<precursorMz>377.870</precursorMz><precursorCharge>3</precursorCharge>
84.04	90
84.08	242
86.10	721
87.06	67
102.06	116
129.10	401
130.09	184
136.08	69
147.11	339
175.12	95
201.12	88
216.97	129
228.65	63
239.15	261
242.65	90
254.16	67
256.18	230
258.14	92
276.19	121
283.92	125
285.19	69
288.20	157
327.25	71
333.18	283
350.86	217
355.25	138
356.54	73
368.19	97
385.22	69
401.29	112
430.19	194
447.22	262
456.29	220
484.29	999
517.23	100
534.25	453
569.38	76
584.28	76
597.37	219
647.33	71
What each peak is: 175.12 = y1, 288.20 = y2, 401.29 = y3, 254.16 = b2, 584.28 = b5, 356.54 = parent-CH4SO^3, 84.04 = E-H2O immonium, 86.10 = L/I immonium, 87.06 = N immonium, 102.06 = E immonium
ID: RPSENM(ox)LIR
Estimated probability: 99%
Next best: none
PTMs: oxidation on M6
Monoisotopic mass: 1130.5866 Da
Share of listed intensity explained: 21%
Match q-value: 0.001
Protein match: E3 ubiquitin-protein ligase MYCBP2 (Mycbp2, Q7TPH6)
Protein positions: 2391-2399
Organism: Mus musculus

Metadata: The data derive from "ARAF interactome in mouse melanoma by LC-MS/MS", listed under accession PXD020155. Sample: Mus musculus. The sample: strain: NRAS-mutated mouse melanoma cells; material: cultured melanoma cells; medium: HAM F-12 with 10% fetal bovine serum; extract: anti-ARAF immunoprecipitation, on-bead tryptic digest. The digesting enzyme was trypsin. The mass spectrometer used was Q Exactive HF-X, with HCD as the fragmentation method.